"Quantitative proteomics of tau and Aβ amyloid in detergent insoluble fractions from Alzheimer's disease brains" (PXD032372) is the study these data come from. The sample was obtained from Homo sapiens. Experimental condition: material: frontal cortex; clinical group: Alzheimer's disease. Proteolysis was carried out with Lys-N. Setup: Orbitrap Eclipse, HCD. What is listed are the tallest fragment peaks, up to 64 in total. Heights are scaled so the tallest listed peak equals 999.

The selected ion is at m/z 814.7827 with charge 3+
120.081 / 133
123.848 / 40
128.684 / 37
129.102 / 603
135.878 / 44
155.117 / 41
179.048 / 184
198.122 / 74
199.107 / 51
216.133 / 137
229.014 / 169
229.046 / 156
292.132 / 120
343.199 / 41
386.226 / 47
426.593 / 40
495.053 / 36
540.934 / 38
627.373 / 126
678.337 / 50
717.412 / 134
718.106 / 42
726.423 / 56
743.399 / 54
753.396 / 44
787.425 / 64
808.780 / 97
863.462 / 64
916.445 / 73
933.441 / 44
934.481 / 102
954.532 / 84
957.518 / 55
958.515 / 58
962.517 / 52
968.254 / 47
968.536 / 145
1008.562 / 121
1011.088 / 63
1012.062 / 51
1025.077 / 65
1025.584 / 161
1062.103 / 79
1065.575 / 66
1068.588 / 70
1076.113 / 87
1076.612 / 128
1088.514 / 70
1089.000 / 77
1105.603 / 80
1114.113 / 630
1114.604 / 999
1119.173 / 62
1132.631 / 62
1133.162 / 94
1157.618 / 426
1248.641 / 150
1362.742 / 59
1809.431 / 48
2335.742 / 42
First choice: KSPNGTIRNILGGTVFREPIIC[+57.0215]
Match confidence: 90%
Modified residues: carbamidomethylation on C22
Molecular formula: C107H180N32O31S
Intensity explained: 41%
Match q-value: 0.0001
Protein match: Isocitrate dehydrogenase [NADP], mitochondrial (IDH2, P48735)
Protein's organism: Homo sapiens
Peak identities:
| m/z | ion |
|---|---|
| 179.048 | y1 |
| 292.132 | y2 |
| 787.425 | y6 |
| 934.481 | y7 |
| 1248.641 | y11 |
| 1008.562 | y18^2+ |
| 1065.575 | y19^2+ |
| 1114.113 | y20^2+ |
| 1157.618 | y21^2+ |
| 216.133 | b2 |
| 968.536 | b9 |
| 1076.113 | b20^2+ |
| 1132.631 | b21^2+ |
| 1105.603 | y20-NH3^2+ |
| 198.122 | b2-H2O |
| 199.107 | b2-NH3 |
| 962.517 | b18-NH3^2+ |
| 808.780 | parent-H2O^3+ |
| 120.081 | F immonium |
| 1076.612 | b20^2+ isotope |